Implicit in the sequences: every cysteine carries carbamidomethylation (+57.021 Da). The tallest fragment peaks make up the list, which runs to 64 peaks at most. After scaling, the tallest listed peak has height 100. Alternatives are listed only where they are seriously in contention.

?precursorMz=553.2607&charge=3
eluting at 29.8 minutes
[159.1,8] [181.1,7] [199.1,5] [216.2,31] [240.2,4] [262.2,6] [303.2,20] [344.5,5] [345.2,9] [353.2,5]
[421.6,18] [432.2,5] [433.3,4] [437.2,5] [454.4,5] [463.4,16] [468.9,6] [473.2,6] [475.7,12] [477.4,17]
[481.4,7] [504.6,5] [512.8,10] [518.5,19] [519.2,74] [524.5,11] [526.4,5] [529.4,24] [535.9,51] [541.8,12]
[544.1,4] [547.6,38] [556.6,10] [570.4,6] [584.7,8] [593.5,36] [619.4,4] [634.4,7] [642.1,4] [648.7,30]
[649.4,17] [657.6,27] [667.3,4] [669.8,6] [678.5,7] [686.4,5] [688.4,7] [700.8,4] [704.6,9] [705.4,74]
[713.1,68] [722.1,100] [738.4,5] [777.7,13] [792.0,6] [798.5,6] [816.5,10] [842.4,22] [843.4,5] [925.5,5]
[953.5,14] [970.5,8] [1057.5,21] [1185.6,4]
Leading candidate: SQEQKSQHWSEQR (99%)
PTMs: none
Precursor mass error: -0.1 ppm
Matched intensity: 67%
Order taken from the database: Q12-R13
Fragment matches:
m/z 159.1: imm(W)
m/z 199.1: b2-NH3
m/z 216.2: b2
m/z 303.2: y2
m/z 345.2: b3
m/z 421.6: y6^2
m/z 432.2: y3
m/z 473.2: b4
m/z 477.4: b8^2
m/z 519.2: y4
m/z 524.5: y12^3
m/z 529.4: y8^2
m/z 547.6: precursor-H2O^3
m/z 570.4: b9^2
m/z 593.5: y9^2
m/z 657.6: y10^2
m/z 678.5: b11^2
m/z 705.4: y5
m/z 713.1: y11-H2O^2
m/z 722.1: y11^2
m/z 798.5: b7-H2O
m/z 816.5: b7
m/z 842.4: y6
m/z 843.4: y6 13C
m/z 953.5: b8
m/z 970.5: y7
m/z 1057.5: y8
m/z 1185.6: y9

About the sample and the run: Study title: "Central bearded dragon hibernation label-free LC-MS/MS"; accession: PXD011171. Organism(s): Pogona vitticeps. Cleaved with trypsin. Recorded on Orbitrap Fusion Lumos. Fragments were measured at unit resolution, so match them within 0.5 m/z.